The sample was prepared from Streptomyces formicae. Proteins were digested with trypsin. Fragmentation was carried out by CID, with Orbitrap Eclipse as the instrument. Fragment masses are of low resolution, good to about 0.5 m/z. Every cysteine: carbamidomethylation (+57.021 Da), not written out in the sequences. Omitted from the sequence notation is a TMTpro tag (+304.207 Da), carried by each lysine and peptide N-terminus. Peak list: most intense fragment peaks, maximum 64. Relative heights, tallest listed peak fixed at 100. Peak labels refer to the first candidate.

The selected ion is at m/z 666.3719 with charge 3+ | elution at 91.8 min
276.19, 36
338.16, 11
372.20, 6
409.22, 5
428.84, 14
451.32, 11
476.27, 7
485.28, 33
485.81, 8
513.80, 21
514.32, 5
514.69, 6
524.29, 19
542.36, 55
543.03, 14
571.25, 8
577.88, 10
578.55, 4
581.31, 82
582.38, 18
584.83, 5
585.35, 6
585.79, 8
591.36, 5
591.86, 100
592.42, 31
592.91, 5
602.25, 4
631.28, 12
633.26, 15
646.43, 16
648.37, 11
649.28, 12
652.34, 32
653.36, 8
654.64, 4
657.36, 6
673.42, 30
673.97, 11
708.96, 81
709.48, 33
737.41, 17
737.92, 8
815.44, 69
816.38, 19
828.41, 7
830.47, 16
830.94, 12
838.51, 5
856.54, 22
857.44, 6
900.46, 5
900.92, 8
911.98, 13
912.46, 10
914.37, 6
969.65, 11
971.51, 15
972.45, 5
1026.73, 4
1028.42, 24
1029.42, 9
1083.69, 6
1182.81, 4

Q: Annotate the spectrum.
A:
y(2) 338.16
y(3) 409.22
b(5)++ 428.84
y(4) 524.29
b(8)++ 542.36
y(11)++ 571.25
y(5) 581.31
y(5) isotope 582.38
b(9)++ 591.86
b(3) 646.43
y(6) 652.34
y(6) isotope 653.36
b(10)++ 673.42
b(11)++ 708.96
b(12)++ 737.41
y(7) 815.44
y(7) isotope 816.38
b(14)++ 830.47
b(5)-H2O 838.51
b(5) 856.54
b(5) isotope 857.44
b(15)++ 911.98
y(8) 914.37
b(6) 969.65
y(9) 971.51
y(9) isotope 972.45
b(7) 1026.73
y(10) 1028.42
y(10) isotope 1029.42
b(8) 1083.69
b(9) 1182.81

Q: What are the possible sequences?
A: LVEPLLGGVYAGDAYR
Reliability: 99%

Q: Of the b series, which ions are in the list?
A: b3, b5, b6, b7, b8, b9, b10, b11, b12, b14 and b15.